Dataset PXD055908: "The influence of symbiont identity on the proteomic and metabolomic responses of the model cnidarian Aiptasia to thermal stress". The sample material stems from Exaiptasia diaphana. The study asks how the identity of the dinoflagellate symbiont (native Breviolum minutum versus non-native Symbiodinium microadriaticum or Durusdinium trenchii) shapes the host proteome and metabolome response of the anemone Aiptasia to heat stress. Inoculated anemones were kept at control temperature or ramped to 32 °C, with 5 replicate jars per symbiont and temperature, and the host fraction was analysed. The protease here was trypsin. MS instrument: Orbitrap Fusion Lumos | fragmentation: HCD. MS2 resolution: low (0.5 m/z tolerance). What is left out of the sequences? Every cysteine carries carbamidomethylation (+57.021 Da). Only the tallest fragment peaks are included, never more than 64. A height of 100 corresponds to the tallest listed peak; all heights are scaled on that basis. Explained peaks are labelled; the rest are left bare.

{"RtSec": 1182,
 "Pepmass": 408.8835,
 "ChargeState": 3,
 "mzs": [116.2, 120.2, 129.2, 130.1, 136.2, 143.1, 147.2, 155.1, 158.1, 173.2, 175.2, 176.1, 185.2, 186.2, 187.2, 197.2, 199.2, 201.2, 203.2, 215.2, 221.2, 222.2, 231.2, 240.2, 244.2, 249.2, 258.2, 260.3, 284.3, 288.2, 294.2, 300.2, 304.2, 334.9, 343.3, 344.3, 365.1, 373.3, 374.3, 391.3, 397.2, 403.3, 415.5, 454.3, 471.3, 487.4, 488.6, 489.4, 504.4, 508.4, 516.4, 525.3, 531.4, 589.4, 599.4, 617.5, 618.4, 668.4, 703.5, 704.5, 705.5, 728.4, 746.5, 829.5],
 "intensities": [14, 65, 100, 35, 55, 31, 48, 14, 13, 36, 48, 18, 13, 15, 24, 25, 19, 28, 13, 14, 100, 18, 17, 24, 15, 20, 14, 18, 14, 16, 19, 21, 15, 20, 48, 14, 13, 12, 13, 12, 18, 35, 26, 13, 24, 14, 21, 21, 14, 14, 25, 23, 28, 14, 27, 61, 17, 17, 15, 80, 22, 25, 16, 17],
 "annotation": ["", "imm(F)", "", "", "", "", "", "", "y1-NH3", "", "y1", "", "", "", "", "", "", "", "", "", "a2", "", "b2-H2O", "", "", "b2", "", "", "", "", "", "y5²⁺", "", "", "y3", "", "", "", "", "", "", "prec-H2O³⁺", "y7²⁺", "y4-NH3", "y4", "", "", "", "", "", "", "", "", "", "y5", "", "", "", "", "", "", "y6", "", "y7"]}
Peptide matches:
#1 TFFTEKQPAR (99%)
PTMs: none; Formula: C56H85N15O16; Calculated monoisotopic mass: 1223.6299 Da; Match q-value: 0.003; Protein: Uncharacterized protein (A0A913WT82); Position in protein: 105-114